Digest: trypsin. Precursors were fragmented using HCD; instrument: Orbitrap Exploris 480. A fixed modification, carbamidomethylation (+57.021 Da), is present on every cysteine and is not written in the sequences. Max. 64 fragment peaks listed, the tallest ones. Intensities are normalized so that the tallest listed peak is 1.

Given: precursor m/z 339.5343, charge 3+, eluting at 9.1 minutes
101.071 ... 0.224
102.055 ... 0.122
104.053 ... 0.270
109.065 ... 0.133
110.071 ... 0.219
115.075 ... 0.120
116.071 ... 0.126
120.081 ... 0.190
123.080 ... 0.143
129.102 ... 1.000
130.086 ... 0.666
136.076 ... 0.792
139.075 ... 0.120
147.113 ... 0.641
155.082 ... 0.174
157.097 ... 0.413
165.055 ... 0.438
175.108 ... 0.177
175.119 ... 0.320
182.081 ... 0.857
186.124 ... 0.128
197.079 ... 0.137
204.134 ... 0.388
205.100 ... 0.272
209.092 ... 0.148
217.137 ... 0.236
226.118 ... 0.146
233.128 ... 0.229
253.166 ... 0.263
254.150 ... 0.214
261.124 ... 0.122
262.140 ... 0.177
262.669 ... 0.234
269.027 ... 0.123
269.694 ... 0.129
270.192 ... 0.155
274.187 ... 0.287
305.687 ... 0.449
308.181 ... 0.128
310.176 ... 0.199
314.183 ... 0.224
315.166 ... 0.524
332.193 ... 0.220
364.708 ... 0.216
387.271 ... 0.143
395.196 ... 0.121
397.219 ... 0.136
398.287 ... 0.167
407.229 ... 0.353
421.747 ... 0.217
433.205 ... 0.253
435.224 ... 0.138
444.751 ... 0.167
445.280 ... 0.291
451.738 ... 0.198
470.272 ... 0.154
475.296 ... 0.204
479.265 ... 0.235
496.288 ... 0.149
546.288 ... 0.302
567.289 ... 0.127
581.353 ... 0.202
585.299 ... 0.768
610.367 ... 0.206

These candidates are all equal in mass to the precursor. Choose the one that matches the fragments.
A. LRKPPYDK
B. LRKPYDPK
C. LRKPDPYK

Best fit: C

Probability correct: 98%
Fragment assignments: y1-H2O (129.102), y1-NH3 (130.086), imm(Y) (136.076), y1 (147.113), b2-NH3 (253.166), b2 (270.192), b5++ (305.687), y2 (310.176), b3 (398.287), y3 (407.229), b5 (610.367)